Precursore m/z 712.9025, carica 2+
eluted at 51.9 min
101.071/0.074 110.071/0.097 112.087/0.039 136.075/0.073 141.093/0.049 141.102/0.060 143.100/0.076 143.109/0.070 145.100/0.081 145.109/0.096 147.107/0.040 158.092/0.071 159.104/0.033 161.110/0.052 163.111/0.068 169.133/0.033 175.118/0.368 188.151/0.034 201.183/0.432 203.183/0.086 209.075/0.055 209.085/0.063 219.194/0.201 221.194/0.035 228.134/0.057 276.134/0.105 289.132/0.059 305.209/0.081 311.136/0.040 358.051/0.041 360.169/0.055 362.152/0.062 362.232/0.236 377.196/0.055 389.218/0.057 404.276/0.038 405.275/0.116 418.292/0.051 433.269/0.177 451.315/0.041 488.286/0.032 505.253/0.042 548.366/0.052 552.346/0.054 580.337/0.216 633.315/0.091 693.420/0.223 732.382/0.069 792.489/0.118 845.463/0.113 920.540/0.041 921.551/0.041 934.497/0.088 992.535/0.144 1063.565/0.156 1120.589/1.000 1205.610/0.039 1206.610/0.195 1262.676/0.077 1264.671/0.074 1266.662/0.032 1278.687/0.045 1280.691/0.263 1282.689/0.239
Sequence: [iTRAQ8plex]-GAFLVQQAMR (confidence 0.99)
Chemical formula: C56[13C]7H105N18[15N]O16S | Theoretical neutral mass: 1423.7913 Da | Precursor mass error: -0.6 ppm | Bond coverage: 8 of 9 | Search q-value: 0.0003 | Precursor neutral mass: 1423.790 Da | Order not shown by the fragments: A8-M9
Peak annotations: 101.071 Imm-Q, 112.087 Imm-R-NH3, 158.092 y1-NH3, 175.118 y1, 289.132 y2-NH3, 305.209 intact tag, 360.169 y3-NH3, 362.232 b1, 377.196 y3, 405.275 a2, 433.269 b2, 488.286 internal FLVQ, 505.253 y4, 552.346 a3, 580.337 b3, 633.315 y5, 693.420 b4, 732.382 y6, 792.489 b5, 845.463 y7, 920.540 b6, 921.551 b6 isotope, 992.535 y8, 1063.565 y9

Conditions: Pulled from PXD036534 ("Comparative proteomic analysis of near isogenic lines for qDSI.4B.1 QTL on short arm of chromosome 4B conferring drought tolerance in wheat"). Origin (species): Triticum aestivum. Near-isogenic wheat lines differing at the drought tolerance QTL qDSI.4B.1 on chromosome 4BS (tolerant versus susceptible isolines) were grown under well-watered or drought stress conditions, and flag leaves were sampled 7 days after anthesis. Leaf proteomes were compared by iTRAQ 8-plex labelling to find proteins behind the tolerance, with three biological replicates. Sample details: strain: near-isogenic line pair qDSI.4B.1-8; material: flag leaf; time: 7 days after anthesis; fraction: 8. Enzymatic digestion was performed using trypsin. MS instrument: Q Exactive HF.